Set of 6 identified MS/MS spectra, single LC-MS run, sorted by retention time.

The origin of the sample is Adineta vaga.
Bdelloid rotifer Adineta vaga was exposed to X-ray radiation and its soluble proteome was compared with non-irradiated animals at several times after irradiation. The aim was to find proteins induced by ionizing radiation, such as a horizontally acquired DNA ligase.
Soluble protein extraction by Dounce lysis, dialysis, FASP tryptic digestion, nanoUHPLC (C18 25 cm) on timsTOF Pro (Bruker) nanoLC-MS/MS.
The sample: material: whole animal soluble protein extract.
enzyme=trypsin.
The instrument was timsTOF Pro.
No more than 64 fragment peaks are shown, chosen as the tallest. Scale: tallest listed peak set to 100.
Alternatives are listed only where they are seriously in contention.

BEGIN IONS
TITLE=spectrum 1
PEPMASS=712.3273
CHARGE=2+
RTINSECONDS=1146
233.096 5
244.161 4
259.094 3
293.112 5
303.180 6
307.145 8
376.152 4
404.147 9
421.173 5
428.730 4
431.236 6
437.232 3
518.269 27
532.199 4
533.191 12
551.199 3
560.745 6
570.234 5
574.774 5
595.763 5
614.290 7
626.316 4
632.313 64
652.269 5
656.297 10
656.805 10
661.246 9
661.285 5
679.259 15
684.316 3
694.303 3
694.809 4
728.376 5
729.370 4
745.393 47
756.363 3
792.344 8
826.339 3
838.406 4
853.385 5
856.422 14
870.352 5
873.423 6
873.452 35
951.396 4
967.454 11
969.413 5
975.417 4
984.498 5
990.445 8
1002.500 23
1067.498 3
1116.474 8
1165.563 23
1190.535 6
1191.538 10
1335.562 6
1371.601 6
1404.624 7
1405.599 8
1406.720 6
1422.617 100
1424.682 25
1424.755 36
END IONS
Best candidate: EEYEQLNNTQR, probability 0.99
Calculated monoisotopic mass: 1422.6375 Da | Precursor mass error: +1.8 ppm | Bonds covered: 7 of 10 | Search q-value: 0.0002
Peak identities:
  632.313 y5
  745.393 y6
  873.452 y7
  518.269 y4
  1002.500 y8
  1165.563 y9
  679.259 b5
  856.422 y7-NH3
  533.191 b4-H2O
  404.147 b3-H2O
  661.246 b5-H2O
  792.344 b6
  303.180 y2
  293.112 int(EY)
  728.376 y6-NH3
  421.173 int(YEQ)
  574.774 y9-NH3 2+
  437.232 y7 2+
  551.199 b4
  259.094 b2

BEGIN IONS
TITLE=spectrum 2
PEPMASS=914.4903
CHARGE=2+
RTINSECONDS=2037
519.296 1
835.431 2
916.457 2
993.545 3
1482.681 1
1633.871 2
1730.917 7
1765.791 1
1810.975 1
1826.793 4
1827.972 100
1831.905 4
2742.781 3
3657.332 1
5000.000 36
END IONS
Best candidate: PPPVQSTQPPGQQLPTR, probability 0.90
Calculated monoisotopic mass: 1826.9639 Da | Precursor mass error: +1.2 ppm | Bonds covered: 4 of 16 | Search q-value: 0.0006
Peak identities:
  1827.972 precursor
  1730.917 y16
  993.545 y9
  1633.871 y15
  835.431 b8
  519.296 b5

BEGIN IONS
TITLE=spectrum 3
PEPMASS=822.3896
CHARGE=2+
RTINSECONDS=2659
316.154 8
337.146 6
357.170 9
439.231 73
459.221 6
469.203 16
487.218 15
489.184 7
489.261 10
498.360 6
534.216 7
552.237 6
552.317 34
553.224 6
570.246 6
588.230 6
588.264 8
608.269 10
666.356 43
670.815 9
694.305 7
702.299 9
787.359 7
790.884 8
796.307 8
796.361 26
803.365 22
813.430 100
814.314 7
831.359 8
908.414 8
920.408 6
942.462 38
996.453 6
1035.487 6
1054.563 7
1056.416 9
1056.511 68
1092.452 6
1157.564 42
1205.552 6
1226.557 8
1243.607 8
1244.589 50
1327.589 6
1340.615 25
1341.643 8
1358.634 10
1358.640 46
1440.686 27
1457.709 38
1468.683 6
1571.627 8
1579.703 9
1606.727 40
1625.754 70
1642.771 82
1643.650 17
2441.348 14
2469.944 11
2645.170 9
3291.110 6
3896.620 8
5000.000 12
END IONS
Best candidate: GEVNSTNEFNIYTR, probability 0.99
Calculated monoisotopic mass: 1642.7587 Da | Precursor mass error: +3.6 ppm | Bonds covered: 10 of 13 | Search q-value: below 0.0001
Peak identities:
  813.430 y6
  439.231 y3
  1056.511 y8
  1244.589 y10
  666.356 y5
  1157.564 y9
  1457.709 y12
  942.462 y7
  552.317 y4
  1440.686 y12-NH3
  1340.615 y11-H2O
  469.203 b5-H2O
  487.218 b5
  1358.634 y11
  670.815 y11-H2O 2+
  702.299 b7
  831.359 b8
  588.264 b6
  814.314 b8-NH3
  1092.452 b10
  570.246 b6-H2O
  1205.552 b11
  459.221 a5

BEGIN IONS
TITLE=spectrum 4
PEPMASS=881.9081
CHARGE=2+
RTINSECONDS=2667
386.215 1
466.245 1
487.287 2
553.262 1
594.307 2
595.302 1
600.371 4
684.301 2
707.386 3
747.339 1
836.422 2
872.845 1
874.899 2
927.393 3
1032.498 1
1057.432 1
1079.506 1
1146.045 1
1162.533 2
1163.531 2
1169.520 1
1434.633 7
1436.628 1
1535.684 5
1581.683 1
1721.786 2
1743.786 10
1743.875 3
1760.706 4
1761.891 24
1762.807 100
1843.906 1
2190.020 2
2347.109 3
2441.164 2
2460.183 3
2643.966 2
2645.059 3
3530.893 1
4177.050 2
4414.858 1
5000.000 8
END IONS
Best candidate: NLTHQIEQDMNEYK, probability 0.90
Calculated monoisotopic mass: 1761.7992 Da | Precursor mass error: +1.4 ppm | Bonds covered: 8 of 13 | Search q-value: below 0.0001
Peak identities:
  1762.807 precursor
  1434.633 y11
  1535.684 y12
  927.393 y7
  707.386 b6
  684.301 y5
  836.422 b7
  594.307 b5
  553.262 y4
  1436.628 b12-NH3
  1079.506 b9
  466.245 b4
  1169.520 y9

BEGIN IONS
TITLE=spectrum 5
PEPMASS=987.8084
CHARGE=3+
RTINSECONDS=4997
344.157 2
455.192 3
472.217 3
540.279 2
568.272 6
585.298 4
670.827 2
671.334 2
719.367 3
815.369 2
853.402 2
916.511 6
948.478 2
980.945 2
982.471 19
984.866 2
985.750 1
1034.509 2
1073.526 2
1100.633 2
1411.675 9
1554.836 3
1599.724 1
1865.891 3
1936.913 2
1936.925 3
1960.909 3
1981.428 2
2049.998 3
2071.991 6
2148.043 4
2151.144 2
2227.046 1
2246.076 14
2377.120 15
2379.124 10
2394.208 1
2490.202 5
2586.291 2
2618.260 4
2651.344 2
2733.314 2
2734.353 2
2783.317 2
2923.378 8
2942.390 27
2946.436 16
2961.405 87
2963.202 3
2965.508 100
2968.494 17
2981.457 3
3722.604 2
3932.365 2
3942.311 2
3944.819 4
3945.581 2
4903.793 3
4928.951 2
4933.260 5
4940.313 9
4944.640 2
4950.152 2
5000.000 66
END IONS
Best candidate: QTNQIMTALDEVQQFHELDTNMQVK, probability 0.90
Calculated monoisotopic mass: 2960.4008 Da | Precursor mass error: +0.9 ppm | Bonds covered: 6 of 24 | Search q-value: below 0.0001
Peak identities:
  2961.405 precursor
  2377.120 y20
  2246.076 y19
  568.272 b5-NH3
  2490.202 y21
  2618.260 y22
  585.298 b5
  1960.909 y16
  472.217 b4
  455.192 b4-NH3
  344.157 b3
  948.478 y8

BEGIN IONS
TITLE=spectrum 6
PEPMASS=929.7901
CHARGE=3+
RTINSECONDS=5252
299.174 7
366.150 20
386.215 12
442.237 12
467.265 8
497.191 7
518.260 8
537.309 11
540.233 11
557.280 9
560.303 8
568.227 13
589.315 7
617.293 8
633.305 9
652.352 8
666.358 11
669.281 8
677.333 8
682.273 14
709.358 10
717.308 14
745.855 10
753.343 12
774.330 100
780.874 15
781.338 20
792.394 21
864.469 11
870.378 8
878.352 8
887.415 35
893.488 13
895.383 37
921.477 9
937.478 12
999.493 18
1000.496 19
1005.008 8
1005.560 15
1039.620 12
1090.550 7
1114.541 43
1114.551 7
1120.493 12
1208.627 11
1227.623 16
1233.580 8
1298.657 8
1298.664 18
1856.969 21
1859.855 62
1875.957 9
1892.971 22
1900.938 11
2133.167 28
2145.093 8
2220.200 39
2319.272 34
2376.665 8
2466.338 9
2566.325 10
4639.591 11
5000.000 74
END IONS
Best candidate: MAYMAGGVNPQIQQALNLLGC[Carbamidomethyl]NGPNR, probability 0.99
Calculated monoisotopic mass: 2786.3415 Da | Precursor mass error: +2.5 ppm | Bonds covered: 17 of 25 | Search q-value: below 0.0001
Peak identities:
  774.330 y7
  1114.541 y10
  895.383 b9
  887.415 y8
  1892.971 y17
  366.150 b3
  781.338 b8
  1000.496 y9
  1298.664 y12
  1227.623 y11
  717.308 y6
  682.273 b7
  568.227 b5
  753.343 a8
  1120.493 b11
  386.215 y3
  540.233 a5
  666.358 int(PQIQQA)
  1900.938 b18
  1875.957 y17-NH3
  557.280 y5
  878.352 b9-NH3
  1233.580 b12
  870.378 y8-NH3
  299.174 int(ALN)
  497.191 b4